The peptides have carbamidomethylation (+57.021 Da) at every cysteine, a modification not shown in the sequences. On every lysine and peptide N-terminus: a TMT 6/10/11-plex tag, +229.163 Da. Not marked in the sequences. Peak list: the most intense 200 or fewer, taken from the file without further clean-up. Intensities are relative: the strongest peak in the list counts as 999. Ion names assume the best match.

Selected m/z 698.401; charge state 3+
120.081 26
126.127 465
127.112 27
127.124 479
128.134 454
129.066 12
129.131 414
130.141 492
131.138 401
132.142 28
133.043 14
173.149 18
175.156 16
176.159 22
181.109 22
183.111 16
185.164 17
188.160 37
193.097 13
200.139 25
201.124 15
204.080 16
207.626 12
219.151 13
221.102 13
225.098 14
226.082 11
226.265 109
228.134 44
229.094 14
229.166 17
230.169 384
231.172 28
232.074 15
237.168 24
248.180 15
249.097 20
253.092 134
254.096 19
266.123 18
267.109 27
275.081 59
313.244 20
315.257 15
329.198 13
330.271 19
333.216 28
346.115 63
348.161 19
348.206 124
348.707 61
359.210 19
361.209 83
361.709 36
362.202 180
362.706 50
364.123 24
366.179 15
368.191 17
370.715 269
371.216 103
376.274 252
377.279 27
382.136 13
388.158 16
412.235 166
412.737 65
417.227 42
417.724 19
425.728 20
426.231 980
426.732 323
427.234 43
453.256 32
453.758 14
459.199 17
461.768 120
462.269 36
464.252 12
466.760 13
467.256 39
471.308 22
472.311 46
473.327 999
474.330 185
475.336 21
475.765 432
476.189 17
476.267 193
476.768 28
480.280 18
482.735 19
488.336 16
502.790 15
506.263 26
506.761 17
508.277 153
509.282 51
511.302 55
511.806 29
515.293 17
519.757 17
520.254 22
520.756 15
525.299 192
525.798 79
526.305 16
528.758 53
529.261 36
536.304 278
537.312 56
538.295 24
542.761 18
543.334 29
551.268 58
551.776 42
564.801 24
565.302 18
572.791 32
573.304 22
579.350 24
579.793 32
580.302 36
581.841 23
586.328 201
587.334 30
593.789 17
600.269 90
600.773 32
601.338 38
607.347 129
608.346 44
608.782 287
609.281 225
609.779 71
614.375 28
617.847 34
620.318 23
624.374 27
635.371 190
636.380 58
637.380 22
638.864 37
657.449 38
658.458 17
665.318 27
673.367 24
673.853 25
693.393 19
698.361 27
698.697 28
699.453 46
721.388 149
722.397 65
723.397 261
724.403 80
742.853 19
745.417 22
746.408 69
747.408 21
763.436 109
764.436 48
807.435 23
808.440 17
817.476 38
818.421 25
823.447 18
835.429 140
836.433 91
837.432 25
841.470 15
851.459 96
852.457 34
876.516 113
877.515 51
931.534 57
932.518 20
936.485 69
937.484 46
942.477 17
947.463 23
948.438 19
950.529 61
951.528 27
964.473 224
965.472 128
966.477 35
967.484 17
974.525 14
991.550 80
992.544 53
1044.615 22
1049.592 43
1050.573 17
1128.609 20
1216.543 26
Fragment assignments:
376.274	y(1)+
473.327	y(2)+
237.168	y(2)++
657.449	y(4)+
817.476	y(5)+
1044.615	y(7)+
471.308	b(2)+
723.397	b(4)+
362.202	b(4)++
851.459	b(5)+
426.231	b(5)++
950.529	b(6)+
475.765	b(6)++
1049.592	b(7)+
525.299	b(7)++
581.841	b(8)++
638.864	b(9)++
417.227	b(5)-H2O++
932.518	b(6)-H2O+
466.760	b(6)-H2O++
467.256	b(6)-NH3++
315.257	a(1)+
200.139	internal-QV-CO
204.080	internal-CA-CO
225.098	internal-DH-CO
228.134	internal-QV
232.074	internal-CA
253.092	internal-DH
266.123	internal-HQ
275.081	internal-NC
346.115	internal-NCA
459.199	internal-INCA
133.043	C(cam) immonium
230.169	cleaved tag
126.127	tag reporter
127.124	tag reporter
128.134	tag reporter
129.131	tag reporter
130.141	tag reporter
131.138	tag reporter
132.142	tag reporter 13C
231.172	cleaved tag 13C
254.096	internal-DH 13C
362.706	b(4)++ 13C
377.279	y(1)+ 13C
417.724	b(5)-H2O++ 13C
426.732	b(5)++ 13C
427.234	b(5)++ 13C2
474.330	y(2)+ 13C
475.336	y(2)+ 13C2
476.267	b(6)++ 13C
476.768	b(6)++ 13C2
525.798	b(7)++ 13C
658.458	y(4)+ 13C
724.403	b(4)+ 13C
852.457	b(5)+ 13C
951.528	b(6)+ 13C
Call: IQDHQVVINCAIPK
Certainty: 0.99
Modified residues: only the fixed ones
Formula: C87[13C]8H159N23[15N]2O25S
Calculated mass: 2092.1869 Da
Share of listed intensity explained: 56%
Cleavages seen: 10 of 13
Organism: Homo sapiens
Precursor neutral mass: 2092.181 Da
Residues whose order the peaks leave open: I1-Q2, D3-H4, A11-I12

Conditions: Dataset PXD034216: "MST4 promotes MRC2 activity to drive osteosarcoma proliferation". The analysed material came from Homo sapiens. The proteins had been digested by trypsin. Instrument and fragmentation method: Orbitrap Fusion, HCD.